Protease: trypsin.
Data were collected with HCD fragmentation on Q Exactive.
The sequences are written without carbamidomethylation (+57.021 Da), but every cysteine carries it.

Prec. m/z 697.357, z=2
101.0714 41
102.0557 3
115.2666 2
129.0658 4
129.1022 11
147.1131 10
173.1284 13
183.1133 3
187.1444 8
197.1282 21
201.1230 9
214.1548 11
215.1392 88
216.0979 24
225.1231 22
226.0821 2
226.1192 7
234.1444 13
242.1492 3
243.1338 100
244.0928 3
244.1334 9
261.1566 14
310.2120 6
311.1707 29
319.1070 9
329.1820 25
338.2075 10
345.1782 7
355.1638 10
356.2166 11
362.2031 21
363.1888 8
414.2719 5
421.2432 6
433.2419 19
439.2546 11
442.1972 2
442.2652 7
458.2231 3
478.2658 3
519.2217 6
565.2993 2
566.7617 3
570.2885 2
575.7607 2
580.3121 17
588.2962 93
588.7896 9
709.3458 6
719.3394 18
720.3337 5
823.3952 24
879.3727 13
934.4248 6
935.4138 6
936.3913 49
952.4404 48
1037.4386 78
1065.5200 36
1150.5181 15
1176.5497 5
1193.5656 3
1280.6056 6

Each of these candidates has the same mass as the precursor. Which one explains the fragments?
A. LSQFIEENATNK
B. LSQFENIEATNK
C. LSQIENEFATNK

Option: C; peptide: LSQIENEFATNK.

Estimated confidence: 0.90
Assigned peaks: {"imm. Q": 101.07, "imm. E": 102.06, "y1-H2O": 129.10, "y1": 147.11, "a2": 173.13, "b2-H2O": 183.11, "b2": 201.12, "y2-NH3": 244.13, "y2": 261.16, "b3-H2O": 311.17, "b3": 329.18, "y3-NH3": 345.18, "y3": 362.20, "a4": 414.27, "y4": 433.24, "b4": 442.27, "int(SQIE)": 458.22, "y5": 580.31, "y10-H2O²⁺": 588.30, "y10-NH3²⁺": 588.79, "y6": 709.35, "y7": 823.40, "y8-H2O": 934.42, "y8-NH3": 935.41, "y8": 952.44, "y9": 1065.52, "y10-NH3": 1176.55, "y10": 1193.57, "y11": 1280.61}
Another precursor seems to contribute: ELITGCMPQESK, 2+, precursor 696.83. Ions: y2 234.14, b2 243.13, b3 356.22, y3 363.19, y6 719.34, y7 879.37, y8 936.39, y9 1037.44, y10 1150.52